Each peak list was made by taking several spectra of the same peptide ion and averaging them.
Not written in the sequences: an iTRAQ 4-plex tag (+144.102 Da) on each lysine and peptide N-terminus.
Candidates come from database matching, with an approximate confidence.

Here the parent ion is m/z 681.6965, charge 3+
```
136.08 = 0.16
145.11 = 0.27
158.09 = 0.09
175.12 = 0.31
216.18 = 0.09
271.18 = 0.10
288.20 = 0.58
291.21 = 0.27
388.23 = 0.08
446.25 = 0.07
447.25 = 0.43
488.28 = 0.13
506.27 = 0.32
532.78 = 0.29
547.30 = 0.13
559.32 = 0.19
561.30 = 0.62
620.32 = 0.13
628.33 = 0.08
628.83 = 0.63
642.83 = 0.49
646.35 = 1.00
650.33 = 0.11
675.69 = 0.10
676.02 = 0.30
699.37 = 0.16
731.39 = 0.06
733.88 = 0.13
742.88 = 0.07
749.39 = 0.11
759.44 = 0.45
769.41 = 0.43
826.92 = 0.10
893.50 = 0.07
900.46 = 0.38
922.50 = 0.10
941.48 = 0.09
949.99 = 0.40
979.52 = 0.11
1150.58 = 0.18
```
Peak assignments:
ion	m/z
y1 +R	175.12
y2 +L	288.20
y4 +AE	488.28
y5 +A	559.32
y6 +S	646.35
y7 +I	759.44
y8 +Y	922.50
y9 +G	979.52
y11 +GN	1150.58
y13++ +KD	769.41
y14++ +D	826.92
y15++ +F	900.46
b3 +VFD	506.27
b5 +KD	893.50
b5++	447.25
b7++ +GN	532.78
b8++ +G	561.30
b9++ +Y	642.83
b10++ +I	699.37
b11++ +S	742.88
y1-NH3	158.09
y2-NH3	271.18
b11-H2O++	733.88
a1	216.18
parent-H2O+++	675.69
parent-NH3+++	676.02
int DK	388.23
int FDKD	650.33
immonium Y	136.08
tag ion	145.11
Peptide call: VFDKDGNGYISAAELR
Match confidence: 99%

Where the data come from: Source organism: Plasmodium falciparum. How were the ions fragmented? By HCD.